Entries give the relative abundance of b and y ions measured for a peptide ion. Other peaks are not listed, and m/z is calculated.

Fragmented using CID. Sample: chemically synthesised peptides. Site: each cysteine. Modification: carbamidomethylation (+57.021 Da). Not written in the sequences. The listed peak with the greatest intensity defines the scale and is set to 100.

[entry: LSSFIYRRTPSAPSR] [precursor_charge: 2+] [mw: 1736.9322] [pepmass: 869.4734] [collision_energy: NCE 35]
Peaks
mass_to_charge = 262.15 | relInt = 1 | label = y2; mass_to_charge = 288.16 | relInt = 2 | label = b3; mass_to_charge = 358.19 | relInt = 1 | label = y7++; mass_to_charge = 359.20 | relInt = 1 | label = y3; mass_to_charge = 430.24 | relInt = 3 | label = y4;
mass_to_charge = 434.24 | relInt = 1 | label = b7++; mass_to_charge = 435.22 | relInt = 2 | label = b4; mass_to_charge = 436.24 | relInt = 1 | label = y8++; mass_to_charge = 512.29 | relInt = 2 | label = b8++; mass_to_charge = 514.29 | relInt = 1 | label = y9++;
mass_to_charge = 517.27 | relInt = 2 | label = y5; mass_to_charge = 548.31 | relInt = 1 | label = b5; mass_to_charge = 611.34 | relInt = 1 | label = b10++; mass_to_charge = 614.33 | relInt = 12 | label = y6; mass_to_charge = 654.86 | relInt = 4 | label = b11++;
mass_to_charge = 690.38 | relInt = 5 | label = b12++; mass_to_charge = 711.37 | relInt = 2 | label = b6; mass_to_charge = 715.37 | relInt = 14 | label = y7; mass_to_charge = 725.90 | relInt = 5 | label = y12++; mass_to_charge = 738.90 | relInt = 7 | label = b13++;
mass_to_charge = 769.42 | relInt = 97 | label = y13++; mass_to_charge = 782.42 | relInt = 100 | label = b14++; mass_to_charge = 812.93 | relInt = 7 | label = y14++; mass_to_charge = 871.47 | relInt = 1 | label = y8; mass_to_charge = 1023.57 | relInt = 13 | label = b8;
mass_to_charge = 1124.62 | relInt = 1 | label = b9; mass_to_charge = 1221.67 | relInt = 1 | label = b10; mass_to_charge = 1308.71 | relInt = 1 | label = b11; mass_to_charge = 1379.74 | relInt = 2 | label = b12; mass_to_charge = 1450.79 | relInt = 1 | label = y12;
mass_to_charge = 1476.80 | relInt = 1 | label = b13; mass_to_charge = 1537.82 | relInt = 1 | label = y13; mass_to_charge = 1563.83 | relInt = 3 | label = b14

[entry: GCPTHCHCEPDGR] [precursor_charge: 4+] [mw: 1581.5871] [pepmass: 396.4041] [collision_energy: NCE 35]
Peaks
mass_to_charge = 174.09 | relInt = 1 | label = y3++; mass_to_charge = 175.12 | relInt = 1 | label = y1; mass_to_charge = 218.06 | relInt = 7 | label = b2; mass_to_charge = 222.61 | relInt = 1 | label = y4++; mass_to_charge = 232.14 | relInt = 1 | label = y2;
mass_to_charge = 277.11 | relInt = 1 | label = b5++; mass_to_charge = 284.11 | relInt = 1 | label = b7+++; mass_to_charge = 290.79 | relInt = 1 | label = y7+++; mass_to_charge = 315.11 | relInt = 1 | label = b3; mass_to_charge = 337.45 | relInt = 1 | label = b8+++;
mass_to_charge = 344.13 | relInt = 1 | label = y8+++; mass_to_charge = 347.17 | relInt = 1 | label = y3; mass_to_charge = 357.13 | relInt = 1 | label = b6++; mass_to_charge = 367.15 | relInt = 1 | label = y6++; mass_to_charge = 380.47 | relInt = 2 | label = b9+++;
mass_to_charge = 389.82 | relInt = 1 | label = y9+++; mass_to_charge = 412.82 | relInt = 1 | label = b10+++; mass_to_charge = 416.16 | relInt = 1 | label = b4; mass_to_charge = 423.50 | relInt = 1 | label = y10+++; mass_to_charge = 425.66 | relInt = 1 | label = b7++;
mass_to_charge = 435.68 | relInt = 1 | label = y7++; mass_to_charge = 444.22 | relInt = 2 | label = y4; mass_to_charge = 451.16 | relInt = 1 | label = b11+++; mass_to_charge = 455.85 | relInt = 100 | label = y11+++; mass_to_charge = 505.67 | relInt = 1 | label = b8++;
mass_to_charge = 509.20 | relInt = 1 | label = y12+++; mass_to_charge = 515.70 | relInt = 1 | label = y8++; mass_to_charge = 553.22 | relInt = 1 | label = b5; mass_to_charge = 570.19 | relInt = 1 | label = b9++; mass_to_charge = 573.26 | relInt = 1 | label = y5;
mass_to_charge = 584.22 | relInt = 1 | label = y9++; mass_to_charge = 618.72 | relInt = 1 | label = b10++; mass_to_charge = 634.75 | relInt = 1 | label = y10++; mass_to_charge = 733.29 | relInt = 1 | label = y6; mass_to_charge = 850.31 | relInt = 1 | label = b7;
mass_to_charge = 870.35 | relInt = 1 | label = y7

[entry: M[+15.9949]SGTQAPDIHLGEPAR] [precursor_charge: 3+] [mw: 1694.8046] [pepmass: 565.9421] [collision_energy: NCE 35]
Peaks
mass_to_charge = 172.11 | relInt = 1 | label = y3++; mass_to_charge = 175.12 | relInt = 1 | label = y1; mass_to_charge = 235.07 | relInt = 9 | label = b2; mass_to_charge = 246.16 | relInt = 1 | label = y2; mass_to_charge = 265.14 | relInt = 1 | label = y5++;
mass_to_charge = 292.10 | relInt = 3 | label = b3; mass_to_charge = 343.21 | relInt = 7 | label = y3; mass_to_charge = 390.21 | relInt = 9 | label = y7++; mass_to_charge = 393.14 | relInt = 5 | label = b4; mass_to_charge = 446.75 | relInt = 100 | label = y8++;
mass_to_charge = 472.25 | relInt = 3 | label = y4; mass_to_charge = 504.27 | relInt = 7 | label = y9++; mass_to_charge = 521.20 | relInt = 9 | label = b5; mass_to_charge = 527.73 | relInt = 9 | label = b10++; mass_to_charge = 529.27 | relInt = 30 | label = y5;
mass_to_charge = 552.79 | relInt = 57 | label = y10++; mass_to_charge = 584.28 | relInt = 5 | label = b11++; mass_to_charge = 588.31 | relInt = 49 | label = y11++; mass_to_charge = 592.24 | relInt = 7 | label = b6; mass_to_charge = 612.79 | relInt = 1 | label = b12++;
mass_to_charge = 642.36 | relInt = 14 | label = y6; mass_to_charge = 652.34 | relInt = 21 | label = y12++; mass_to_charge = 677.31 | relInt = 3 | label = b13++; mass_to_charge = 689.29 | relInt = 1 | label = b7; mass_to_charge = 702.87 | relInt = 24 | label = y13++;
mass_to_charge = 725.84 | relInt = 1 | label = b14++; mass_to_charge = 731.38 | relInt = 43 | label = y14++; mass_to_charge = 761.35 | relInt = 1 | label = b15++; mass_to_charge = 774.89 | relInt = 15 | label = y15++; mass_to_charge = 779.42 | relInt = 9 | label = y7;
mass_to_charge = 804.32 | relInt = 15 | label = b8; mass_to_charge = 892.50 | relInt = 1 | label = y8; mass_to_charge = 917.40 | relInt = 1 | label = b9; mass_to_charge = 1007.53 | relInt = 1 | label = y9; mass_to_charge = 1054.46 | relInt = 1 | label = b10;
mass_to_charge = 1104.58 | relInt = 2 | label = y10; mass_to_charge = 1175.62 | relInt = 1 | label = y11

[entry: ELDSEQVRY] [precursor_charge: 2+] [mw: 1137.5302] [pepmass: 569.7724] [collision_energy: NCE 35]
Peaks
mass_to_charge = 182.08 | relInt = 9 | label = y1; mass_to_charge = 243.13 | relInt = 5 | label = b2; mass_to_charge = 283.16 | relInt = 1 | label = y4++; mass_to_charge = 338.18 | relInt = 100 | label = y2; mass_to_charge = 347.68 | relInt = 1 | label = y5++;
mass_to_charge = 358.16 | relInt = 4 | label = b3; mass_to_charge = 391.20 | relInt = 3 | label = y6++; mass_to_charge = 437.25 | relInt = 37 | label = y3; mass_to_charge = 445.19 | relInt = 1 | label = b4; mass_to_charge = 448.71 | relInt = 11 | label = y7++;
mass_to_charge = 479.24 | relInt = 17 | label = b8++; mass_to_charge = 505.25 | relInt = 2 | label = y8++; mass_to_charge = 565.31 | relInt = 7 | label = y4; mass_to_charge = 574.24 | relInt = 1 | label = b5; mass_to_charge = 694.35 | relInt = 18 | label = y5;
mass_to_charge = 702.29 | relInt = 3 | label = b6; mass_to_charge = 781.38 | relInt = 16 | label = y6; mass_to_charge = 801.36 | relInt = 9 | label = b7; mass_to_charge = 896.41 | relInt = 23 | label = y7; mass_to_charge = 957.46 | relInt = 5 | label = b8;
mass_to_charge = 1009.49 | relInt = 1 | label = y8

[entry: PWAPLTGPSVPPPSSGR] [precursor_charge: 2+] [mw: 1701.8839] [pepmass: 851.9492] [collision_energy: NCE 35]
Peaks
mass_to_charge = 284.14 | relInt = 6 | label = b2; mass_to_charge = 319.17 | relInt = 1 | label = y3; mass_to_charge = 355.18 | relInt = 11 | label = b3; mass_to_charge = 406.20 | relInt = 2 | label = y4; mass_to_charge = 442.24 | relInt = 1 | label = y9++;
mass_to_charge = 452.23 | relInt = 1 | label = b4; mass_to_charge = 503.26 | relInt = 2 | label = y5; mass_to_charge = 519.27 | relInt = 1 | label = y11++; mass_to_charge = 565.31 | relInt = 6 | label = b5; mass_to_charge = 600.31 | relInt = 6 | label = y6;
mass_to_charge = 626.34 | relInt = 1 | label = y13++; mass_to_charge = 666.36 | relInt = 13 | label = b6; mass_to_charge = 674.86 | relInt = 28 | label = y14++; mass_to_charge = 697.36 | relInt = 100 | label = y7; mass_to_charge = 710.38 | relInt = 23 | label = y15++;
mass_to_charge = 723.38 | relInt = 10 | label = b7; mass_to_charge = 796.43 | relInt = 5 | label = y8; mass_to_charge = 803.42 | relInt = 2 | label = y16++; mass_to_charge = 820.44 | relInt = 9 | label = b8; mass_to_charge = 883.46 | relInt = 2 | label = y9;
mass_to_charge = 907.47 | relInt = 2 | label = b9; mass_to_charge = 980.52 | relInt = 20 | label = y10; mass_to_charge = 1006.54 | relInt = 43 | label = b10; mass_to_charge = 1037.54 | relInt = 25 | label = y11; mass_to_charge = 1103.59 | relInt = 4 | label = b11;
mass_to_charge = 1138.59 | relInt = 12 | label = y12; mass_to_charge = 1200.64 | relInt = 2 | label = b12; mass_to_charge = 1251.67 | relInt = 2 | label = y13; mass_to_charge = 1297.69 | relInt = 1 | label = b13; mass_to_charge = 1348.72 | relInt = 36 | label = y14;
mass_to_charge = 1384.73 | relInt = 1 | label = b14; mass_to_charge = 1419.76 | relInt = 7 | label = y15; mass_to_charge = 1471.76 | relInt = 1 | label = b15; mass_to_charge = 1528.78 | relInt = 1 | label = b16